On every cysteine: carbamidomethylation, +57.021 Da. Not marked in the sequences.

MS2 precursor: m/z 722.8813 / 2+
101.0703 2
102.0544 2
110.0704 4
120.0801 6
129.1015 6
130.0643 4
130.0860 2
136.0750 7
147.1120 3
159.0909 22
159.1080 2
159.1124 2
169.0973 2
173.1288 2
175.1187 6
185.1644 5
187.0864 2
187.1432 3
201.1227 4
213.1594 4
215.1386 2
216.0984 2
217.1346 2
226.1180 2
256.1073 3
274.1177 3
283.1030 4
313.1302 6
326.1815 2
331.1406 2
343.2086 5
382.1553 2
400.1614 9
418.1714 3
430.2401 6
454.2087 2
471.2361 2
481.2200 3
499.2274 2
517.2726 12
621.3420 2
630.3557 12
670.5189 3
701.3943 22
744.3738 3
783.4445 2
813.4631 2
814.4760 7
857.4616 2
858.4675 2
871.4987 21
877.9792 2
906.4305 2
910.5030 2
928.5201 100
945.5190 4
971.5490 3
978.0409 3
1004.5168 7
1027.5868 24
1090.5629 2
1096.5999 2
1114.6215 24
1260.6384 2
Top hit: GSWSVGGLALSSPAR
Match probability: 99%
Lower-ranked matches: -
Modifications: none; Molecular formula: C63H101N19O20; Calculated monoisotopic mass: 1443.7470 Da; Neutral mass: 1443.748 Da
Annotated peaks:
101.0703 2 none
102.0544 2 none
110.0704 4 none
120.0801 6 none
129.1015 6 none
130.0643 4 none
130.0860 2 none
136.0750 7 none
147.1120 3 none
159.0909 22 W immonium
159.1080 2 none
159.1124 2 none
169.0973 2 int. PA
173.1288 2 int. LS-CO
175.1187 6 y(1)
185.1644 5 none
187.0864 2 none
187.1432 3 none
201.1227 4 int. LS
213.1594 4 none
215.1386 2 none
216.0984 2 none
217.1346 2 none
226.1180 2 none
256.1073 3 int. SW-H2O
274.1177 3 int. SW
283.1030 4 none
313.1302 6 b(3)-H2O
326.1815 2 y(3)-NH3
331.1406 2 b(3)
343.2086 5 y(3)
382.1553 2 none
400.1614 9 b(4)-H2O
418.1714 3 b(4)
430.2401 6 y(4)
454.2087 2 none
471.2361 2 none
481.2200 3 none
499.2274 2 b(5)-H2O
517.2726 12 y(5)
621.3420 2 none
630.3557 12 y(6)
670.5189 3 none
701.3943 22 y(7)
744.3738 3 b(8)
783.4445 2 none
813.4631 2 none
814.4760 7 y(8)
857.4616 2 none
858.4675 2 none
871.4987 21 y(9)
877.9792 2 none
906.4305 2 none
910.5030 2 y(10)-H2O
928.5201 100 y(10)
945.5190 4 none
971.5490 3 none
978.0409 3 none
1004.5168 7 none
1027.5868 24 y(11)
1090.5629 2 none
1096.5999 2 y(12)-H2O
1114.6215 24 y(12)
1260.6384 2 none

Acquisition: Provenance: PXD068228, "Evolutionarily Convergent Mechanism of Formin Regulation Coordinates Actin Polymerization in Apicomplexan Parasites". Sample source (organism): Toxoplasma gondii ME49. Bead-bound proteins boiled in reducing buffer, partly separated on 12% Bis-Tris gel, Coomassie-stained, excised, reduced, alkylated, trypsin-digested in gel; 2 h C18 nanoLC on Orbitrap Eclipse, data-dependent HCD MS2. Recorded for this sample: strain: ME49; extract: in-gel tryptic digest. The digestion used trypsin. Analysis was carried out on Orbitrap Eclipse.